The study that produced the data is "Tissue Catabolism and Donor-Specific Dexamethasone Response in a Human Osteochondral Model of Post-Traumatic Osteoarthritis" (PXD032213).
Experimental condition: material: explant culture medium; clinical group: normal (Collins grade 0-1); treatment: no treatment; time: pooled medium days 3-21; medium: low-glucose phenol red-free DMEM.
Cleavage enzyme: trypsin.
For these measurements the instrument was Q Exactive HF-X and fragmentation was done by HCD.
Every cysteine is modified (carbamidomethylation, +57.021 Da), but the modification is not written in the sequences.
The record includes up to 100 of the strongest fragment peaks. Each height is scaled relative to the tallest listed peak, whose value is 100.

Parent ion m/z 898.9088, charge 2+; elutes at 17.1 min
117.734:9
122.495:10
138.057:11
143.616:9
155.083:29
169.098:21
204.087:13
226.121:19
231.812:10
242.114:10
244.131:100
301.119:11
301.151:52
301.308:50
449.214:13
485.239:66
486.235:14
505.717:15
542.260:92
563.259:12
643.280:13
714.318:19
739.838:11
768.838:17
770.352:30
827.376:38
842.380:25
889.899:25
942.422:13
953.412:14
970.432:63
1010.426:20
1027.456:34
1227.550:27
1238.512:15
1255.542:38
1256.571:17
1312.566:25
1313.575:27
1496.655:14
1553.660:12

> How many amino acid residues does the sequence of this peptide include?
Its length is 20 residues.

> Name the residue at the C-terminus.
Glycine, G.

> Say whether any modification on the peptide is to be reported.
None to report.

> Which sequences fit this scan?
QGDRGEAGAQGPMGPSGPAG, confident, 99%

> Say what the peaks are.
y3 = 244.131, y4 = 301.151, y6 = 485.239, y7 = 542.260, y9 = 770.352, y10 = 827.376, b3 = 301.119, b6 = 643.280, b7 = 714.318, b9 = 842.380, b10 = 970.432, b11 = 1027.456, b13 = 1255.542, b14 = 1312.566, b16 = 1496.655, b17 = 1553.660, y3-H2O = 226.121, b10-NH3 = 953.412, b11-NH3 = 1010.426, b11-NH3^2 = 505.717, b13-NH3 = 1238.512, b16-H2O^2 = 739.838, b17-NH3^2 = 768.838, a13 = 1227.550, prec-H2O^2 = 889.899, internal-GP = 155.083, internal-PA = 169.098, internal-GPS = 242.114, b14 13C = 1313.575

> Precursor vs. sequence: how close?
theoretical_mz=898.9027; error=+6.8 ppm.

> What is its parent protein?
Collagen alpha-1(II) chain (COL2A1, P02458), residues 1085 to 1104.